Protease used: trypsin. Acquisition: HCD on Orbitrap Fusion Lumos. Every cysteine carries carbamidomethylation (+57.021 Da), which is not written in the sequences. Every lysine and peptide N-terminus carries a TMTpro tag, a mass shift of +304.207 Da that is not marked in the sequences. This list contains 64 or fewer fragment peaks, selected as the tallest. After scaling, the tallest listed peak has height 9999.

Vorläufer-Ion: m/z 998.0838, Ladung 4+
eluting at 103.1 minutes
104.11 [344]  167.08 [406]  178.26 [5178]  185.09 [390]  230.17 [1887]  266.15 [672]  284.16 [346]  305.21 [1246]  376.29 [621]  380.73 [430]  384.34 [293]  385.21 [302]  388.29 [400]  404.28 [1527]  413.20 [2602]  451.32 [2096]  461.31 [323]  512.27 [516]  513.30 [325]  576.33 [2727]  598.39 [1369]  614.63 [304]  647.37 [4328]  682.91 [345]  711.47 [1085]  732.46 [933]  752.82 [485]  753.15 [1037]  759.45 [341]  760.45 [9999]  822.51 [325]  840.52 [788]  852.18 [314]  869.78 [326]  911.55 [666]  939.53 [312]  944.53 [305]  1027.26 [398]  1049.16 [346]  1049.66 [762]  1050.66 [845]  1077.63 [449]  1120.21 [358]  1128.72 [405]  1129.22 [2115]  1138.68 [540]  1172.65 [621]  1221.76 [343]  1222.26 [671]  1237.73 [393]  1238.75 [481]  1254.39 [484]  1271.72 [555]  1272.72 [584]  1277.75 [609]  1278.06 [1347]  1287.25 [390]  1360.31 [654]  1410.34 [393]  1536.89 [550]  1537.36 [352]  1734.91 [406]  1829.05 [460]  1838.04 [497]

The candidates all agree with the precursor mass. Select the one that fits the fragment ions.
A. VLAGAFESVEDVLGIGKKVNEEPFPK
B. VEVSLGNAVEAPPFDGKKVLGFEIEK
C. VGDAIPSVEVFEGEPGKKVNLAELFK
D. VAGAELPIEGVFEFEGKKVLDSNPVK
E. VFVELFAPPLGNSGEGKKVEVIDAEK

Best fit: C

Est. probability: 0.99
Ion assignments: 451.32 is y1, 598.39 is y2, 711.47 is y3, 840.52 is y4, 911.55 is y5, 1138.68 is y7, 1237.73 is y8, 1128.72 is y12^2, 752.82 is y12^3, 1221.76 is y14^2, 404.28 is b1, 461.31 is b2, 576.33 is b3, 647.37 is b4, 760.45 is b5, 944.53 is b7, 1172.65 is b9, 1271.72 is b10, 822.51 is y4-H2O, 1120.21 is y12-NH3^2, 1277.75 is y15-NH3^2, 376.29 is a1, 732.46 is a5, 167.08 is internal PS-H2O, 185.09 is internal PS, 266.15 is internal PSV-H2O, 284.16 is internal PSV, 413.20 is internal PSVE, 512.27 is internal PSVEV, 305.21 is tag ion, 753.15 is y12^3 13C, 1222.26 is y14^2 13C, 1272.72 is b10 13C